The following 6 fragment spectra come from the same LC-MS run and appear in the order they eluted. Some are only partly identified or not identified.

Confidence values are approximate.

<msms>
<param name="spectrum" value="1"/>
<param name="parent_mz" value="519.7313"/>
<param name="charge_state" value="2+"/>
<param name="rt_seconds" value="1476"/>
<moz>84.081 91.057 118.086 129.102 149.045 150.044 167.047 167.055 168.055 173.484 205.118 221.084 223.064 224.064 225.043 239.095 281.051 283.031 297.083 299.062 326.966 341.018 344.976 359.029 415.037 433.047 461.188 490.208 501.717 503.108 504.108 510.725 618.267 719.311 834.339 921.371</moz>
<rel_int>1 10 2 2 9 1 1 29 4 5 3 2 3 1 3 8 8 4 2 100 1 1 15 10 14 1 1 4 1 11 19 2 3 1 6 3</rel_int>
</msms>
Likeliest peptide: RMSDQTDSV
Certainty: good, 90%
Also possible: none
Intensity explained: 9%; Observed mass: 1037.448 Da
Interpreted peaks:
118.086 y1
205.118 y2
461.188 b8++
490.208 b4
510.725 precursor-H2O++
618.267 b5
719.311 b6
834.339 b7
921.371 b8

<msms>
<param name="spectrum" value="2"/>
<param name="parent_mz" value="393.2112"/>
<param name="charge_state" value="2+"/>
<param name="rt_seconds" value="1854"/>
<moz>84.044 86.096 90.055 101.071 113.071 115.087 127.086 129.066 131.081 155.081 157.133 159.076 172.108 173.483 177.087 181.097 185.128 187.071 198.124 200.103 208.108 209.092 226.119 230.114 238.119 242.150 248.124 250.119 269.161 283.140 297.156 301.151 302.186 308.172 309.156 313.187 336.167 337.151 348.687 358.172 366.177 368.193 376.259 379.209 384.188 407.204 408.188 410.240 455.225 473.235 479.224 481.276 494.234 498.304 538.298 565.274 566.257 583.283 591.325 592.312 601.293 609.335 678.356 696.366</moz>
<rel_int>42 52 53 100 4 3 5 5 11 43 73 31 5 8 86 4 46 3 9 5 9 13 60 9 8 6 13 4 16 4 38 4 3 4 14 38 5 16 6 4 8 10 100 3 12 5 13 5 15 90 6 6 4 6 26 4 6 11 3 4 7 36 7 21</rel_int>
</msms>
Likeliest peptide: ALQPGAASA
Certainty: fair, 75%
Also possible: LAQPQASA - speculative, 20%
The evidence is split between these peptides.
Observed mass: 784.408 Da
Interpreted peaks, taking the likeliest candidate:
84.044 imm. Q-NH3
86.096 imm. L/I
90.055 y1
101.071 imm. Q
127.086 int(PG-CO)
129.066 int(GA)
155.081 int(PG)
157.133 a2
159.076 y2-H2O
177.087 y2
185.128 b2
198.124 int(QP-CO)
200.103 int(GAA)
226.119 int(QP)
230.114 y3-H2O
242.150 int(LQ)
248.124 y3
283.140 int(QPG)
297.156 int(PGAA)
301.151 y4-H2O
313.187 b3
358.172 y5-H2O
384.188 int(PGAAS)
410.240 b4
455.225 y6-H2O
473.235 y6
538.298 b6
583.283 y7-H2O
591.325 b7-H2O
592.312 b7-NH3
601.293 y7
609.335 b7
678.356 b8-H2O
696.366 b8

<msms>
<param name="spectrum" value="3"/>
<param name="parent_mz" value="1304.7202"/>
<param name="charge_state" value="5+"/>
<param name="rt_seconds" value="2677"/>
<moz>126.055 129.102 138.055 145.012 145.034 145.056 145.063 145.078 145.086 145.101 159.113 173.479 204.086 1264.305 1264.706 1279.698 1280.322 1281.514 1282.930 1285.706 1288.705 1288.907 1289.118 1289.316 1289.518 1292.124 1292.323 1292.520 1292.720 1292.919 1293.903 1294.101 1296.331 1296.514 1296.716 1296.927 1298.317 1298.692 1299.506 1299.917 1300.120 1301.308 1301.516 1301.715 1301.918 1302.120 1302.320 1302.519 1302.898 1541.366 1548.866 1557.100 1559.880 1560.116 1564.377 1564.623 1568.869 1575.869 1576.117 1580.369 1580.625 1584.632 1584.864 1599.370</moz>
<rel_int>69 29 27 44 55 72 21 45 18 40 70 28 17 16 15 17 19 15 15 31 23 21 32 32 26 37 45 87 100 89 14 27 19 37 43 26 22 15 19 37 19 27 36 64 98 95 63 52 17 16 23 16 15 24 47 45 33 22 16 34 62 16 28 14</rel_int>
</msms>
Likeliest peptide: not identified
Observed mass: 6518.565 Da

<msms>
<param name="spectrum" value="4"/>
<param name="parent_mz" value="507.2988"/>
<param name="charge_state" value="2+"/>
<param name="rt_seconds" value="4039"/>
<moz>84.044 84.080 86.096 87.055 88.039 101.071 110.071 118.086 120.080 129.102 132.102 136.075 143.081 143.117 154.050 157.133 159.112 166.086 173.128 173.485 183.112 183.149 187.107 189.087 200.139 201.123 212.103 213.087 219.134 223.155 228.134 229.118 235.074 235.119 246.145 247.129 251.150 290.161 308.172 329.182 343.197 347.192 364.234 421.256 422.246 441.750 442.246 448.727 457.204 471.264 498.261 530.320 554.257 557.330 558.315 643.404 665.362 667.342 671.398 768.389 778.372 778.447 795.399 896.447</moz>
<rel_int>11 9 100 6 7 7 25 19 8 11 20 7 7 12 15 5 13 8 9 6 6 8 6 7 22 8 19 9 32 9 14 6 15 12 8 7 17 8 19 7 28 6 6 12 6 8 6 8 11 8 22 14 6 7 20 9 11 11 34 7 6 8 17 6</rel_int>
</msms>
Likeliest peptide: GLHLHIPNI
Certainty: firm, 98%
Also possible: none
Intensity explained: 42%; Observed mass: 1012.583 Da
Interpreted peaks:
86.096 imm. L/I
87.055 imm. N
110.071 imm. H
132.102 y1
143.117 a2
229.118 y2-NH3
246.145 y2
290.161 b3-H2O
308.172 b3
343.197 y3
364.234 int(LHL)
421.256 b4
422.246 y7++
441.750 b8++
530.320 a5
558.315 b5
643.404 a6
671.398 b6
Apparently also in the isolation window: NLDNPIQTV (2+), giving y1 118.086, y2 219.134, b2 228.134, y3 347.192, b4 457.204, b5 554.257, y5 557.330, b6 667.342, b7 795.399, b8 896.447

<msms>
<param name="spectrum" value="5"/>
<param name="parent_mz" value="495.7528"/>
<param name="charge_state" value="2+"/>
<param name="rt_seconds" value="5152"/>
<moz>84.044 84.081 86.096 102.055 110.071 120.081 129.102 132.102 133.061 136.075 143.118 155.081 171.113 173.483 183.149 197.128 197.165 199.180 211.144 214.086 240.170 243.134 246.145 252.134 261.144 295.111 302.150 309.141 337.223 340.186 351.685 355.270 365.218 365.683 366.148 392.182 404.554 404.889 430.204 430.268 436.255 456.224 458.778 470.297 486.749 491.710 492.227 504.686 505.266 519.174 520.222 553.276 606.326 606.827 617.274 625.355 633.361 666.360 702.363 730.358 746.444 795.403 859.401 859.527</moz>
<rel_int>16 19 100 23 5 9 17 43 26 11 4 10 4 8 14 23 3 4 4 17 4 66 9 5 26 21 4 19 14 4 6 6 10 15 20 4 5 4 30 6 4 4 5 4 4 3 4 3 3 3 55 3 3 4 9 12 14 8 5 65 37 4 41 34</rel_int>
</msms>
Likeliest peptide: FM(ox)APGPIEL
Certainty: good, 95%
Also possible: none
Intensity explained: 61%; Observed mass: 989.491 Da
Interpreted peaks:
84.044 imm. E-H2O
86.096 imm. L/I
102.055 imm. E
120.081 imm. F
132.102 y1
155.081 int(PG)
183.149 int(PI-CO)
211.144 int(PI)
243.134 y2-H2O
252.134 int(PGP)
261.144 y2
295.111 b2
302.150 b3-CH4SO
340.186 int(PIE)
365.218 int(PGPI)
366.148 b3
456.224 b5-CH4SO
486.749 precursor-H2O++
492.227 a5
520.222 b5
553.276 b6-CH4SO
617.274 b6
625.355 y6
666.360 b7-CH4SO
702.363 a7
730.358 b7
795.403 b8-CH4SO
859.401 b8
Apparently also in the isolation window: KLIDYILGG (2+), giving y2 133.061, y3 246.145, b3 355.270, b4 470.297, b5 633.361, b6 746.444, b7 859.527

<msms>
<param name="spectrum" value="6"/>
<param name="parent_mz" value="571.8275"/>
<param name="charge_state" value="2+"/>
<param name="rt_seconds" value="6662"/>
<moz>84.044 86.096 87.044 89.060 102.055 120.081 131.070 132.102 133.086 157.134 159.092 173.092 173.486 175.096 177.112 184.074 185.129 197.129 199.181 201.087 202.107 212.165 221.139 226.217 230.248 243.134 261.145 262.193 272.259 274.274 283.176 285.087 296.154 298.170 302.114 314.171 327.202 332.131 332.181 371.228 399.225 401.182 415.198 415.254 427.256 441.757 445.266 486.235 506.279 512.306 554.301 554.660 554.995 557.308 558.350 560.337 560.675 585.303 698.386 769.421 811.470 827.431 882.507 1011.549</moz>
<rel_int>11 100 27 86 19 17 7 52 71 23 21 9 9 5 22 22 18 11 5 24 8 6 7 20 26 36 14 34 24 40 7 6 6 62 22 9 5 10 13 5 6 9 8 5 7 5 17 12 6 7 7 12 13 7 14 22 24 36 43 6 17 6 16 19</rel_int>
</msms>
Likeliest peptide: ALWDVIIAEL
Certainty: firm, 99%
Also possible: none
Intensity explained: 42%; Observed mass: 1141.640 Da
Interpreted peaks:
84.044 imm. E-H2O
86.096 imm. L/I
102.055 imm. E
132.102 y1
157.134 a2
159.092 imm. W
185.129 b2
243.134 y2-H2O
261.145 y2
314.171 y3-H2O
332.181 y3
401.182 int(WDV)
415.198 int(LWD)
427.256 y4-H2O
445.266 y4
486.235 b4
557.308 a5
558.350 y5
585.303 b5
698.386 b6
811.470 b7
882.507 b8
1011.549 b9

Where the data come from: Source organism: Homo sapiens. Conditions of this sample: run type: fraction series; strain: SK-N-MC expressing HLA-A*02:01; material: cells; health: Ewing sarcoma; treatment: interferon gamma; dose: 100 IU/mL; time: 24 h; extract: HLA class I peptides (bb7.2 immunoprecipitation); fraction: 8. A protease was not used on the sample before the peptides were measured. Data were collected with HCD fragmentation on Orbitrap Fusion.